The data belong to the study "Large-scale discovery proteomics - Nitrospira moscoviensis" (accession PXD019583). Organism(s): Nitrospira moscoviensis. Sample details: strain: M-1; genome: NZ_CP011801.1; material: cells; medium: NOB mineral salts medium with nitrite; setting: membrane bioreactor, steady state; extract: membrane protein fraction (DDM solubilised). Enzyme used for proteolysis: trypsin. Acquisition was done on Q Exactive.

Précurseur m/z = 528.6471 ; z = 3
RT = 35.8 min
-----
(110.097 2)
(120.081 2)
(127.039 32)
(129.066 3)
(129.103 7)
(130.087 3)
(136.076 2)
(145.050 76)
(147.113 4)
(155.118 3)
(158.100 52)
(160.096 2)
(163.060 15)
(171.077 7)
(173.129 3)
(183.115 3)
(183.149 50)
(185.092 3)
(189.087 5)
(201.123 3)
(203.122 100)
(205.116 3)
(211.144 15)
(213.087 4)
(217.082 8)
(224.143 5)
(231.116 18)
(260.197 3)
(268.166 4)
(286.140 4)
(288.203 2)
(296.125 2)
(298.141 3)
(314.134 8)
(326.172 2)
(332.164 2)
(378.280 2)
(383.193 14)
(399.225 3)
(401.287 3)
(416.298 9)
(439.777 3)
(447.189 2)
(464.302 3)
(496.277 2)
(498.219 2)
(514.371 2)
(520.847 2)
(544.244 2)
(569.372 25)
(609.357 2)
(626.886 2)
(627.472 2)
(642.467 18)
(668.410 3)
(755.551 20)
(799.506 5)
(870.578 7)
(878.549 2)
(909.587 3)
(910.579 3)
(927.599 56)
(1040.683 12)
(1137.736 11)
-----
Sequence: MVTDPIGDLLIRLK, probability 99%
Theoretical neutral mass: 1582.9116 Da
Error: +4.9 ppm
Intensity explained: 66%
Bonds covered: 11 of 13
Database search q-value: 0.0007
Taxon: Nitrospira moscoviensis
Stretches of unproven order: M1-V2
Fragment matches: y1-H2O (129.103), y1-NH3 (130.087), y1 (147.113), int(VT-CO) (173.129), int(PI-CO) (183.149), int(DP-CO) (185.092), int(TD-CO) (189.087), int(VT) (201.123), a2 (203.122), int(PI) (211.144), int(DP) (213.087), int(TD) (217.082), b2 (231.116), y2 (260.197), int(PIG) (268.166), int(IGD) (286.140), int(TDP-H2O) (296.125), int(TDP) (314.134), int(DPI) (326.172), b3 (332.164), y6^2+ (378.280), int(DPIG) (383.193), int(IGDL) (399.225), y3 (416.298), b4 (447.189), y8^2+ (464.302), int(PIGDL) (496.277), y9^2+ (520.847), b5 (544.244), y10^2+ (569.372), int(PIGDLL) (609.357), y11^2+ (626.886), y5 (642.467), y12-H2O^2+ (668.410), y6 (755.551), y7 (870.578), y8-H2O (909.587), y8-NH3 (910.579), y8 (927.599), y9 (1040.683), y10 (1137.736)